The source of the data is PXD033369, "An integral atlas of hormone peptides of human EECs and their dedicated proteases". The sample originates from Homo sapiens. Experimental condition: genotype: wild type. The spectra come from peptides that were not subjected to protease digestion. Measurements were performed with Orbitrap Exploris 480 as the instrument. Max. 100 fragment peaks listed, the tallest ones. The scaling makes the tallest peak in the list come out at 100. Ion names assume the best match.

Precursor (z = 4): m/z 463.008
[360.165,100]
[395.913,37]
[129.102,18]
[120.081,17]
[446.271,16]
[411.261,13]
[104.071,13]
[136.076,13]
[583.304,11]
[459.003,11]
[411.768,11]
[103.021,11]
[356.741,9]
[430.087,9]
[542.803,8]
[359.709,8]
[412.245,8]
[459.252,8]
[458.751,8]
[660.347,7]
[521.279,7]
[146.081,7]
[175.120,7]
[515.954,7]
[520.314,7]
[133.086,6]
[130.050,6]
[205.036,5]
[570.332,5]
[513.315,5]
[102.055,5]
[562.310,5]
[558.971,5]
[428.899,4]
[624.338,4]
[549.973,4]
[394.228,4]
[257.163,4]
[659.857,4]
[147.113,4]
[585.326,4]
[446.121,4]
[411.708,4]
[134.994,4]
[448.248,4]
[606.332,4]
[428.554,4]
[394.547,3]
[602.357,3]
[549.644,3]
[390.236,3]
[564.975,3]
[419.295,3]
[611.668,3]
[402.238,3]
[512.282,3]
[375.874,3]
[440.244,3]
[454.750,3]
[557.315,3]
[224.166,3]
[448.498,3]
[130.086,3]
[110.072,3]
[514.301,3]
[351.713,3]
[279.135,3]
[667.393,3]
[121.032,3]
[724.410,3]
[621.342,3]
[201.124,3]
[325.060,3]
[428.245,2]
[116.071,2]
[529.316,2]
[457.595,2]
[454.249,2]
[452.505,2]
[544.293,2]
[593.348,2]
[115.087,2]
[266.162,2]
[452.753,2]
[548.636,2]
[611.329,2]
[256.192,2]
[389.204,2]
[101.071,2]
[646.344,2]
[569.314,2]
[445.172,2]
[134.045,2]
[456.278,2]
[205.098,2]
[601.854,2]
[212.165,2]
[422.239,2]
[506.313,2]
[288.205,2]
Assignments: y1 175.120; y2 288.205; y4 513.315; y4²⁺ 257.163; y5 570.332; y6 667.393; y7 724.410; y9²⁺ 514.301; y10²⁺ 542.803; y11²⁺ 624.338; y12²⁺ 659.857; y12³⁺ 440.244; y14³⁺ 515.954; b4²⁺ 266.162; b5 602.357; b9³⁺ 375.874; b14³⁺ 521.279; b15³⁺ 558.971; b5-NH3 585.326; b10-NH3²⁺ 583.304; b12-NH3²⁺ 660.347; parent-NH3⁴⁺ 458.751; immonium Q 101.071; immonium F 120.081; immonium Y 136.076; parent-NH3⁴⁺ M+1 459.003; parent-NH3⁴⁺ M+2 459.252
Candidate sequences:
- FRARAYGFRGPGPQLR (confidence 0.99)
Modified residues: none
Chemical formula: C84H129N29O19
Bond coverage: 11 of 15
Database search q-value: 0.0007
Species: Homo sapiens
Order not fixed by the main ion series: F1-R2, A3-R4, F8-R9, P13-Q14